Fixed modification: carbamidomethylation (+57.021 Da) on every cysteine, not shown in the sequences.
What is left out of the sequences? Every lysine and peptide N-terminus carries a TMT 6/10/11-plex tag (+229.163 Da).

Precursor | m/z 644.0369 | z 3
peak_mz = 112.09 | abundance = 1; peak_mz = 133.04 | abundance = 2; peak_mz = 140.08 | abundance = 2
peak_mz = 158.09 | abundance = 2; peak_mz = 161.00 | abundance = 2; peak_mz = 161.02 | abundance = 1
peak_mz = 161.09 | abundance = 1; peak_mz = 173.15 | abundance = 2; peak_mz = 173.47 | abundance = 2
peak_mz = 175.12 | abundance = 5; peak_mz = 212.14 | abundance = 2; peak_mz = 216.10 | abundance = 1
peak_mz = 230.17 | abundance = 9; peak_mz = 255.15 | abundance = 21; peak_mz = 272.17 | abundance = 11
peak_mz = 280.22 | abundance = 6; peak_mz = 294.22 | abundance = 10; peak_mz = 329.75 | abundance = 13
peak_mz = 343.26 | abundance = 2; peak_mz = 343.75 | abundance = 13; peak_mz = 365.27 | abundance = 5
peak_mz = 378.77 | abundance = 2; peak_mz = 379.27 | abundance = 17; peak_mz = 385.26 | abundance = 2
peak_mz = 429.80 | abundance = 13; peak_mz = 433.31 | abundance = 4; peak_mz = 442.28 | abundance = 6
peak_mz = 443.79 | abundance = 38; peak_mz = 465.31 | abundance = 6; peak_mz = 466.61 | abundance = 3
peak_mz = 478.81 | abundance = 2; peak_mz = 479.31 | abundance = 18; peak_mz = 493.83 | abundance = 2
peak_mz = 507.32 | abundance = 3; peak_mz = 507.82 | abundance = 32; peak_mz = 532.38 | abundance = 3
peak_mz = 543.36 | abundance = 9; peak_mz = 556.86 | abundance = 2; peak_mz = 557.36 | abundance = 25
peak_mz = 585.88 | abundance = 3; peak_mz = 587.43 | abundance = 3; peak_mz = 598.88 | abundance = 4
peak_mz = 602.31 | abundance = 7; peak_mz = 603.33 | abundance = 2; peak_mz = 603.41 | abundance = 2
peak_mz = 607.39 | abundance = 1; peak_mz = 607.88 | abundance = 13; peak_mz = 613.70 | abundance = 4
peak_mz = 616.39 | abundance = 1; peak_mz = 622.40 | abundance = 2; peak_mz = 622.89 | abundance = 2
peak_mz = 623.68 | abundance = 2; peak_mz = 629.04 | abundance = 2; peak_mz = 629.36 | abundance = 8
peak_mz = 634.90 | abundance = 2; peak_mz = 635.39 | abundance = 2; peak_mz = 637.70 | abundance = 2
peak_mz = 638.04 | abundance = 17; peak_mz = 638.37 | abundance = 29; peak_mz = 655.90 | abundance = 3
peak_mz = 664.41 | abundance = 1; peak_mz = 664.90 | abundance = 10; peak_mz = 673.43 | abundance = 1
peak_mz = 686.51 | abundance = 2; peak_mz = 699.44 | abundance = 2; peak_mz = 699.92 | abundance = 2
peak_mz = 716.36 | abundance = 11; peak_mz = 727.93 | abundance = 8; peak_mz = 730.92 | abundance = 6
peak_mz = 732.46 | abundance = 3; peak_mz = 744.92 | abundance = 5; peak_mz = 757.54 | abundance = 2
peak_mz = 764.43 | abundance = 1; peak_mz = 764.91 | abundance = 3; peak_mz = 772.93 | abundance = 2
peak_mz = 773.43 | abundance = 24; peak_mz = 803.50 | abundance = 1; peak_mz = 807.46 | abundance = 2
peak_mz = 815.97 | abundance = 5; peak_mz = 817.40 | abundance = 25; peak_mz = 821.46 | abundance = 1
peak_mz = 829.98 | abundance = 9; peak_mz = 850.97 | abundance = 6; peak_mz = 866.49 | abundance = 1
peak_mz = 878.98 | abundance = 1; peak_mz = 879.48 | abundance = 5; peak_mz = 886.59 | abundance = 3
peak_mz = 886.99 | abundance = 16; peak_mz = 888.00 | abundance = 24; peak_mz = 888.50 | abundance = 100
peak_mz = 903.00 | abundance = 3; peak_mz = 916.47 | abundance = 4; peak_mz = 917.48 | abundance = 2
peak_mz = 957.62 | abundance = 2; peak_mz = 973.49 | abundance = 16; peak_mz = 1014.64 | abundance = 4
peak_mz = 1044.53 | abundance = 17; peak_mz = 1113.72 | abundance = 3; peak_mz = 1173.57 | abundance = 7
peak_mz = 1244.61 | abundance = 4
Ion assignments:
175.12  y1 +R
272.17  y2 +P
385.26  y3 +L
442.28  y4 +G
602.31  y5 +C
716.36  y6 +N
817.40  y7 +T
916.47  y8 +V
973.49  y9 +G
1044.53  y10 +A
1173.57  y11 +E
1244.61  y12 +A
587.43  b1 +K
294.22  b1^2
686.51  b2 +V
343.75  b2^2
757.54  b3 +A
379.27  b3^2
443.79  b4^2 +E
957.62  b5 +A
479.31  b5^2
1014.64  b6 +G
507.82  b6^2
1113.72  b7 +V
557.36  b7^2
607.88  b8^2 +T
664.90  b9^2 +N
744.92  b10^2 +C
773.43  b11^2 +G
829.98  b12^2 +L
158.09  y1-17
255.15  y2-17
598.88  b8-18^2
655.90  b9-18^2
764.43  b11-18^2
764.91  b11-17^2
821.46  b12-17^2
638.04  prec-18^3
638.37  prec-17^3
216.10  int(TN)
112.09  imm R-17
133.04  imm C(cam)
230.17  cleaved tag
Top candidate: KVAEAGVTNCGLPR
Est. probability: 0.99
Other possibilities: -
PTMs: only the fixed ones
Chemical formula: C77[13C]8H146N22[15N]2O24S
Theoretical neutral mass: 1929.0872 Da
Precursor mass error: +0.9 ppm
Explained intensity: 58%
Residues the ladder does not order: none

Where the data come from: The sample was taken from Chlamydomonas reinhardtii. Sample conditions: material: extracellular vesicles from culture medium. Protease used: trypsin. The mass spectrometer used was Orbitrap Fusion, with HCD as the fragmentation method.